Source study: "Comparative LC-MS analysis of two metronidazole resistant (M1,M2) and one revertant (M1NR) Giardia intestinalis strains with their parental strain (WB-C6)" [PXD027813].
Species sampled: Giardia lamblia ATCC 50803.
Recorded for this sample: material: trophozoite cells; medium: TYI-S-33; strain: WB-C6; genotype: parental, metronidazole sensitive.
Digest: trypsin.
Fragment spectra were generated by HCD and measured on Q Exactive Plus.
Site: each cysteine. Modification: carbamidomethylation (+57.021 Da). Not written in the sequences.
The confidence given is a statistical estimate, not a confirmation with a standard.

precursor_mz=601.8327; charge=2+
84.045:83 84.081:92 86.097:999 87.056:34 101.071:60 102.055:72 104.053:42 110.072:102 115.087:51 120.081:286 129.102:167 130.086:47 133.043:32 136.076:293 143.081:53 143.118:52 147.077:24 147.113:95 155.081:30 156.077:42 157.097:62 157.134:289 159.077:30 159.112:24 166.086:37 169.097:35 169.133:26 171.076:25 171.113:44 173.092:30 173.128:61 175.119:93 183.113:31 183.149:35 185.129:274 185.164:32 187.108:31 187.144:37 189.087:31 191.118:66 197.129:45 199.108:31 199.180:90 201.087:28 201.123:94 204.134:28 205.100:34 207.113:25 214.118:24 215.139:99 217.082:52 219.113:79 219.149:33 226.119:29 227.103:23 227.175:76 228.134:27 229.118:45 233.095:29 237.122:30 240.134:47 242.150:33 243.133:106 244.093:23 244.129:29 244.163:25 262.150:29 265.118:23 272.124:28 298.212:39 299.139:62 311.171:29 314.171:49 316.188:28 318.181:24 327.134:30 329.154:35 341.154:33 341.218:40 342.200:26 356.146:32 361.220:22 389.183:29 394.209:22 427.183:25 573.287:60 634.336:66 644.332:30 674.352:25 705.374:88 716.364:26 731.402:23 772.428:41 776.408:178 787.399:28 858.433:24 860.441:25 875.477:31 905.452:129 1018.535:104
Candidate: AILEAACIVSR
Posterior probability: 99%
Modified residues: only the fixed ones
Error: +1.6 ppm
Backbone bonds with an ion: 8 of 10
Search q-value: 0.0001
Measured neutral mass: 1201.651 Da
Stretches of unproven order: A1-I2, C7-I8
Identified fragments:
* 84.045 = immonium E-18
* 86.097 = immonium L/I
* 102.055 = immonium E
* 133.043 = immonium C(cam)
* 157.134 = a2
* 175.119 = y1
* 185.129 = b2
* 262.150 = y2
* 272.124 = EAA internal
* 298.212 = b3
* 314.171 = LEA internal
* 361.220 = y3
* 634.336 = y5
* 705.374 = y6
* 776.408 = y7
* 905.452 = y8
* 1018.535 = y9